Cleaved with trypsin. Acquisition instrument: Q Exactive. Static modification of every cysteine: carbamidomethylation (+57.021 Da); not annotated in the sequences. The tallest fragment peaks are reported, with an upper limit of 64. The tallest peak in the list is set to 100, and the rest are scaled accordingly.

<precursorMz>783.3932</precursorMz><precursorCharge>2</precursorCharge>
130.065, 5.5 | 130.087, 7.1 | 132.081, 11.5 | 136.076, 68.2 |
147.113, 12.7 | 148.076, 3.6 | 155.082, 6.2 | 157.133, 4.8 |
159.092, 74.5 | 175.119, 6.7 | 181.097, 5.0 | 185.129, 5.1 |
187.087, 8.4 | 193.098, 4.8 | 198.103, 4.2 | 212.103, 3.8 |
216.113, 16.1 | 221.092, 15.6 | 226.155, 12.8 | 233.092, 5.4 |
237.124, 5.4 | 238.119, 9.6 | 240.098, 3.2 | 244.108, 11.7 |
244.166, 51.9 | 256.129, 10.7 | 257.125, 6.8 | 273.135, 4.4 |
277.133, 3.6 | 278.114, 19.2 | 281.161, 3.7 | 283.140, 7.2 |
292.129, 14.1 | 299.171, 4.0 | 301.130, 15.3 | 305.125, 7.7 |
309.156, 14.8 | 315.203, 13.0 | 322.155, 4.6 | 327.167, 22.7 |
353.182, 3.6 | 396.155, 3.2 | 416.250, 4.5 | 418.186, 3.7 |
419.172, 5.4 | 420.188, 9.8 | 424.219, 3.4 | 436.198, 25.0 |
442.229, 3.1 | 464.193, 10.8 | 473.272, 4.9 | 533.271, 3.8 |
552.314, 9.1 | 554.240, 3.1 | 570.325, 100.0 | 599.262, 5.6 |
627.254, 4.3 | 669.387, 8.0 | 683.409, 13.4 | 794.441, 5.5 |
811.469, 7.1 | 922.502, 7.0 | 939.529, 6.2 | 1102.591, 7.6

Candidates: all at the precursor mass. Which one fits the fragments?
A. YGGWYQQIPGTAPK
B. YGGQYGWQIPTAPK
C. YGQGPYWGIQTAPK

(A)
b and y ion matches: 14 for A, 6 for B and 5 for C.

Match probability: 0.99
Peak identities: y1 147.113, y2 244.166, y3 315.203, y4 416.250, y5 473.272, y6 570.325, y7 683.409, y8 811.469, y9 939.529, y10 1102.591, b2 221.092, b3 278.114, b4 464.193, b5 627.254, y1-NH3 130.087, y2-H2O 226.155, y6-H2O 552.314, y8-NH3 794.441, y9-NH3 922.502, a2 193.098, a4 436.198, a5 599.262, internal PG 155.082, internal GW-CO 216.113, internal PGT-H2O 238.119, internal GW 244.108, internal PGT 256.129, internal QQ 257.125, internal YQ 292.129, internal GGW 301.130, internal PGTA 327.167, internal YQQ 420.188, internal PGTAP 424.219, internal YQQI 533.271, immonium Y 136.076, immonium W 159.092